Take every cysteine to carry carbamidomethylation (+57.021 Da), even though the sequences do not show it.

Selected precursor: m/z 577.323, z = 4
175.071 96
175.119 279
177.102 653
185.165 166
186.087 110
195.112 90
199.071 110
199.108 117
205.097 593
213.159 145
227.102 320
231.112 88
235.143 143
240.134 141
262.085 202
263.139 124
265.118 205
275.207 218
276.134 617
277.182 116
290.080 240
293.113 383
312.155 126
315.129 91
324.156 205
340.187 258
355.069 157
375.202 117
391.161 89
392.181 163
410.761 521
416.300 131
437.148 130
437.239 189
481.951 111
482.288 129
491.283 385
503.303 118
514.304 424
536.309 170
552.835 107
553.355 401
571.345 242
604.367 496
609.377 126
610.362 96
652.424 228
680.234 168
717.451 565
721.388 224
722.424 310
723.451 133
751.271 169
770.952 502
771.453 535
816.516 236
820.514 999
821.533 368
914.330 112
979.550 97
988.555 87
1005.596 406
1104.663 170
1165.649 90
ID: GFAVYEVPPELVGQPAVHLKR (near certain, 99%)
Monoisotopic mass: 2305.2583 Da
Source protein: Calpain-1 catalytic subunit (CAPN1, P07384)
Position in protein: 442-462
Species: Homo sapiens
Stretches of unproven order: G1-F2, Y5-V7, P9-E10, G13-Q14, P15-A16, L19-K20
Annotation:
175.119 y1
416.300 y3
553.355 y4
277.182 y4^2+
652.424 y5
820.514 y7
410.761 y7^2+
1005.596 y9
503.303 y9^2+
1104.663 y10
552.835 y10^2+
609.377 y11^2+
722.424 y13^2+
481.951 y13^3+
770.952 y14^2+
514.304 y14^3+
205.097 b2
276.134 b3
375.202 b4
177.102 a2
185.165 int. LV-CO
186.087 int. GQ
195.112 int. PP
199.108 int. PE-CO
213.159 int. LV
227.102 int. PE
235.143 int. VY-CO
263.139 int. VY
265.118 int. YE-CO
293.113 int. YE
324.156 int. PPE
340.187 int. PEL
392.181 int. VYE
437.239 int. PPEL
536.309 int. PPELV
482.288 y13^3+ isotope
771.453 y14^2+ isotope

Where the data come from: The sample material stems from Homo sapiens. Conditions of this sample: material: lung tissue; clinical group: lung squamous cell carcinoma tumor; method: label-free LC-MS/MS, Q Exactive, basic reversed-phase fractionation; fraction: bRPLC fraction 06. Precursors were fragmented using HCD.